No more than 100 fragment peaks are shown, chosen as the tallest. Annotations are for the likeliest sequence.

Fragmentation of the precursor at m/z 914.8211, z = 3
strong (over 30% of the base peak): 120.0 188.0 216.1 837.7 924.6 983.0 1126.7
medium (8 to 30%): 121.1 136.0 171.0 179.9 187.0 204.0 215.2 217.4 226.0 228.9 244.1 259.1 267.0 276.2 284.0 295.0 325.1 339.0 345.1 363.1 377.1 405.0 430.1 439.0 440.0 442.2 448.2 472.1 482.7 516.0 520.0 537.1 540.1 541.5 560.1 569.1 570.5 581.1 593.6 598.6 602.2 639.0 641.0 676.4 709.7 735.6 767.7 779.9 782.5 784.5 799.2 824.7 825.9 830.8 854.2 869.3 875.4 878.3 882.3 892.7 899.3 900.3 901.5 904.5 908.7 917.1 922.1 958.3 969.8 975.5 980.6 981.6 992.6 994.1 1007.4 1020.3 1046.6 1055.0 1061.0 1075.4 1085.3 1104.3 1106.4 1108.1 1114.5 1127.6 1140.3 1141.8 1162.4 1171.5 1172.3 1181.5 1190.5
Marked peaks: y3 = 448.2, y7 = 899.3, y9 = 1114.5, y10 = 1171.5, y13^2 = 767.7, y14^2 = 824.7, y16^2 = 924.6, y20^2 = 1126.7, b2 = 216.1, b3 = 363.1, b5-H2O = 560.1, a2 = 188.0, b3-H2O or y5^2 = 345.1, b11-H2O or y21^2 = 1190.5, immonium F = 120.0, immonium Y = 136.0, y7 13C = 900.3
Proposed sequence: NTFQSGFLSILYSIGSKPLQLWDK (possible); else NTFQSGFLSILYSIGSKPLQIWDK (possible)
Neutral mass: 2741.441 Da

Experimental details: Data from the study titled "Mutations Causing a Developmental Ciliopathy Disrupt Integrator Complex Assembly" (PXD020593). Species listed for the study: Drosophila melanogaster and Homo sapiens. Sample conditions: strain: S2. Protease for the digest: trypsin. Data acquired on Orbitrap Fusion. The fragment scans are low resolution (about ±0.5 m/z).